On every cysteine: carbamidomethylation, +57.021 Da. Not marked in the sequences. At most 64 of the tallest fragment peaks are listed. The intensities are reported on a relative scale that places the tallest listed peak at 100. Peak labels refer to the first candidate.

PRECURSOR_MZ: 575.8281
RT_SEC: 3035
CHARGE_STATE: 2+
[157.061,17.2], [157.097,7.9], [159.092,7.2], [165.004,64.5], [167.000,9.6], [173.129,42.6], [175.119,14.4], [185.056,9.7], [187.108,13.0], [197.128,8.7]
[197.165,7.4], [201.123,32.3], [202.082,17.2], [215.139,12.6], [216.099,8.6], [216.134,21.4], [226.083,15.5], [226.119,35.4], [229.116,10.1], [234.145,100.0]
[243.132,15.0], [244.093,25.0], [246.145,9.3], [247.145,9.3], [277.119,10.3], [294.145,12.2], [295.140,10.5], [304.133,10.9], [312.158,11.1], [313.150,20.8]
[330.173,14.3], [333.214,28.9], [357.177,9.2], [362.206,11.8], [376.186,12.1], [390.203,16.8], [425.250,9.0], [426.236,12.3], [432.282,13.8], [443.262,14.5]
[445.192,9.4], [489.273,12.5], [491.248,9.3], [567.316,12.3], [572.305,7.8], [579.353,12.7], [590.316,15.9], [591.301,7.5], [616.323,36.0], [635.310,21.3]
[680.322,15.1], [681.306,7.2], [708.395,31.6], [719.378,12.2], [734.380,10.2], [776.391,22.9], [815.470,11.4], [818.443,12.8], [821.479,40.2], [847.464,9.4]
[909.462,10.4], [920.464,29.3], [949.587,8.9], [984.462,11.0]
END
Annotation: 234.145 [y2 +SK] | 333.214 [y3 +V] | 432.282 [y4 +V] | 579.353 [y5 +F] | 708.395 [y6 +E] | 821.479 [y7 +L] | 202.082 [b2 +SN] | 443.262 [b4 +KL] | 572.305 [b5 +E] | 719.378 [b6 +F] | 818.443 [b7 +V] | 216.134 [y2-H2O] | 185.056 [b2-NH3] | 313.150 [b3-NH3] | 425.250 [b4-H2O] | 426.236 [b4-NH3] | 567.316 [p-NH3++] | 376.186 [internal EFV] | 390.203 [internal LEF] | 489.273 [internal LEFV]
Candidate: SNKLEFVVSK, 99%
Mods: none; Formula: C52H87N13O16; Calculated mass: 1149.6394 Da; Mass error: +2.0 ppm; Intensity explained: 38%; Precursor neutral mass: 1149.642 Da; Order not fixed by the main ion series: S1-N2, S9-K10

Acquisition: For digestion, trypsin was used. Instrument: Q Exactive.